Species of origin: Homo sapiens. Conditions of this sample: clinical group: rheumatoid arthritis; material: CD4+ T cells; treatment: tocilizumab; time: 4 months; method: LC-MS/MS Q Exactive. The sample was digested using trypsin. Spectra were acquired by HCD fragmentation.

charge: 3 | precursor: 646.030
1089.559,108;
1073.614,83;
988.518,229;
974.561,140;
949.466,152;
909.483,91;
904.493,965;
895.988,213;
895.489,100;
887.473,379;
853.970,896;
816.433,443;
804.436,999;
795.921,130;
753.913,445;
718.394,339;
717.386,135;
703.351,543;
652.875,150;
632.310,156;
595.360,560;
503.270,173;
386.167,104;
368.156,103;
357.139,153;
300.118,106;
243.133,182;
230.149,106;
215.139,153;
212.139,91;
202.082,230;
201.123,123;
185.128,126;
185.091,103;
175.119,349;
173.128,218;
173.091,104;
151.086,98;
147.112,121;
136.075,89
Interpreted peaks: y1 +R at 175.12, y10 2+ at 595.36, y11 2+ +D at 652.88, y12 2+ +M at 718.39, y13 2+ +A at 753.91, y14 2+ +T at 804.44, y15 2+ +V at 853.97, y16 2+ +T at 904.49, b2 +KT at 230.15, y9-NH3 at 1073.61, y14-NH3 2+ at 795.92, y16-H2O 2+ at 895.49, y16-NH3 2+ at 895.99, b2-H2O at 212.14, int(TA) at 173.09, int(TV-CO) at 173.13, int(AL) at 185.13, int(TV) at 201.12, Imm-Y at 136.08
What it could be: {"KTVTAMDVVYALKRQGR": 0.99}
Elemental formula: C84H146N26O24S; Share of listed intensity explained: 61%; Protein match: Histone H4 (H4C1, P62805); Residues: 80-96; Order taken from the database: V8-G16